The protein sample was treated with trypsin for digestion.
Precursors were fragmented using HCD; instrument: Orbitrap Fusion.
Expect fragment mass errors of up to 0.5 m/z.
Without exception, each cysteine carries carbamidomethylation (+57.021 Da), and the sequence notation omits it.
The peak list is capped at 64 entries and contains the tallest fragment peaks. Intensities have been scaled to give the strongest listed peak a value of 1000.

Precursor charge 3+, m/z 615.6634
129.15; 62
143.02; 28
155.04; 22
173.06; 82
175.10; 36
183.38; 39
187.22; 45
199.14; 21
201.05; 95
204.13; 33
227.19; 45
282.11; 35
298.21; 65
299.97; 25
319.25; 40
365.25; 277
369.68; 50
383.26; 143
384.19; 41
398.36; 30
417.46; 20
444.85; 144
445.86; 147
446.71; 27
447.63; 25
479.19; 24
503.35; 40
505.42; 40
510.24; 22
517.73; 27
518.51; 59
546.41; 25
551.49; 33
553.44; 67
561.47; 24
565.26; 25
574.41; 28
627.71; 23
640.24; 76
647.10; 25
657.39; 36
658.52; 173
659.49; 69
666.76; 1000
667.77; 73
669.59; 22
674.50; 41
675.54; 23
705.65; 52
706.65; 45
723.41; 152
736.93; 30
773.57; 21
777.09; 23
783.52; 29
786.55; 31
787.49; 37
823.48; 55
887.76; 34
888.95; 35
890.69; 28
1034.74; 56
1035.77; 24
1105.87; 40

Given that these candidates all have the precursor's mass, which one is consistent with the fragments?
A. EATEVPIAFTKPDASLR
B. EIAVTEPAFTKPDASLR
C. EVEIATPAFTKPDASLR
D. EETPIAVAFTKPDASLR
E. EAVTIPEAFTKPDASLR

E, namely EAVTIPEAFTKPDASLR. Matched b and y ions stand at 12 for A, 11 for B, 10 for C, 10 for D and 14 for E.

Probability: 99%
Ions assigned:
* 173.06 = a2
* 175.10 = y1
* 201.05 = b2
* 383.26 = b4-H2O
* 384.19 = b4-H2O isotope
* 553.44 = y10++
* 561.47 = y5
* 658.52 = y6
* 659.49 = y6 isotope
* 666.76 = y12++
* 773.57 = y14++
* 786.55 = y7
* 1034.74 = y9
* 1035.77 = y9 isotope